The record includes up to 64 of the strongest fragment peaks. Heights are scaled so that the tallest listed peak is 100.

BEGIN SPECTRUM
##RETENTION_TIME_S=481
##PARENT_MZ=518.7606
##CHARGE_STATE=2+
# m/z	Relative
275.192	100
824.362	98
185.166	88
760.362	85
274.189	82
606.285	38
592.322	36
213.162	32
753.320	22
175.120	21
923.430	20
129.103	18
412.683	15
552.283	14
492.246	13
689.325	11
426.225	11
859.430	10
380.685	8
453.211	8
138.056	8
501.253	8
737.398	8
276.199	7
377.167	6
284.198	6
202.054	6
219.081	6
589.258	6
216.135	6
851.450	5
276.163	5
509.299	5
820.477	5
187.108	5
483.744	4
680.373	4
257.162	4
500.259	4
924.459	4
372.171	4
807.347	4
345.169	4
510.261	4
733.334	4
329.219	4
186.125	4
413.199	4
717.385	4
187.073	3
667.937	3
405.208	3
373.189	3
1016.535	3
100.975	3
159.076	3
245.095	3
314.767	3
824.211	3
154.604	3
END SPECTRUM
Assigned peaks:
- 175.120: y1
- 185.166: a2
- 213.162: b2
- 219.081: int(AM[+15.9949])
- 276.163: y2
- 284.198: b3
- 345.169: y6-64^2
- 377.167: y6^2
- 380.685: y7-64^2
- 405.208: y3
- 412.683: y7^2
- 453.211: y8-18^2
- 492.246: y4
- 589.258: y5-17
- 606.285: y5
- 689.325: y6-64
- 753.320: y6
- 760.362: y7-64
- 824.362: y7
- 859.430: y8-64
- 923.430: y8
Proposed peptides: {"IVAM[+15.9949]NSETR": "firm"}
Modifications: oxidation on M4
Elemental formula: C41H73N13O16S
Theoretical neutral mass: 1035.5019 Da
Precursor error: +4.6 ppm
Intensity explained: 56%
Cleavages seen: 8 of 8
Source protein: Small ribosomal subunit protein bS16 (rpsP, A0A4P6HKZ3)
Protein positions: 20-28
Neutral mass: 1035.507 Da

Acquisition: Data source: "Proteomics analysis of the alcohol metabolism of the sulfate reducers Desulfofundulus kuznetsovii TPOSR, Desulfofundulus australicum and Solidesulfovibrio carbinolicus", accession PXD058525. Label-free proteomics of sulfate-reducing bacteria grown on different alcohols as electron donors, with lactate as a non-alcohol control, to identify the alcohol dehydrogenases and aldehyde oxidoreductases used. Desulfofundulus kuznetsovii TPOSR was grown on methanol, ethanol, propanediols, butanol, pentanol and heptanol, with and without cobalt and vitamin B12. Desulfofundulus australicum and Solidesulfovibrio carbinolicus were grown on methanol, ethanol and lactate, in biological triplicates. Recorded for this sample: material: cells; genotype: wild type; treatment: electron donor: methanol; dose: 20 mM; medium: sulfate basal medium with cobalt and vitamin B12; time: mid-exponential phase. Proteolysis: trypsin. Fragmentation by HCD; spectra measured on Orbitrap Exploris 480.